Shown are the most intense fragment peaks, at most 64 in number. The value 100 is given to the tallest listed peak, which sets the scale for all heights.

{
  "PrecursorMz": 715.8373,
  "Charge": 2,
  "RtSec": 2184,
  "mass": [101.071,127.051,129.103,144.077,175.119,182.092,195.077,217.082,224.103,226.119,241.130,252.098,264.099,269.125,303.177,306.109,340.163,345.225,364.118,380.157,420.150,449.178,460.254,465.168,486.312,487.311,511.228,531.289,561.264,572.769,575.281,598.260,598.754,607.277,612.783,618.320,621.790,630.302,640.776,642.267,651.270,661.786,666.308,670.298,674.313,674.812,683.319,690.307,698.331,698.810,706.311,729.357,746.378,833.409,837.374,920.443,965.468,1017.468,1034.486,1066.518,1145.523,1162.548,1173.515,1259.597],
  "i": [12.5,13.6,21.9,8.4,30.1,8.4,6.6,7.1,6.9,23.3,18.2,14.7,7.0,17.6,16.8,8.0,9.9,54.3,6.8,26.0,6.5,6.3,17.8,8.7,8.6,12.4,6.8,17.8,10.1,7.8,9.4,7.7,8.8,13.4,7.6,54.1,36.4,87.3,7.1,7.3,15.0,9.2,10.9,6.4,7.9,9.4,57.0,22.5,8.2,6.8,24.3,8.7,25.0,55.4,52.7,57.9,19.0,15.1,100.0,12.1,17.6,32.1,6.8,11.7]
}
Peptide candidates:
#1 [Carbamidomethyl]-NPQNSSQSADGLR (80%)
#2 something unlisted (20%)
Observed mass: 1429.660 Da
Fragment ions:
  101.071 imm Q
  144.077 a(1)
  175.119 y(1)
  226.119 internal PQ
  241.130 a(2)
  252.098 b(2)-NH3
  269.125 b(2)
  340.163 internal PQN
  345.225 y(3)
  380.157 b(3)-NH3
  460.254 y(4)
  511.228 b(4)
  531.289 y(5)
  572.769 y(11)-H2O++
  598.260 b(5)
  618.320 y(6)
  621.790 y(12)-NH3++
  630.302 y(12)++
  729.357 y(7)-NH3
  746.378 y(7)
  833.409 y(8)
  920.443 y(9)
  1017.468 y(10)-NH3
  1034.486 y(10)
  1145.523 y(11)-NH3
  1162.548 y(11)
  1259.597 y(12)

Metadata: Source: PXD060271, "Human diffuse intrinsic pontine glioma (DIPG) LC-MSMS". The specimen is from Homo sapiens. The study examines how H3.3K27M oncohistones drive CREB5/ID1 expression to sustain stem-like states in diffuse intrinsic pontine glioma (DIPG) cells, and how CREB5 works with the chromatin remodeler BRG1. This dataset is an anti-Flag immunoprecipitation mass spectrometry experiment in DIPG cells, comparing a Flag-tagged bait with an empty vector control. Sample details: material: cells; extract: anti-Flag immunoprecipitation. The sample was digested using trypsin. The mass spectrometer used was Q Exactive HF, with HCD as the fragmentation method.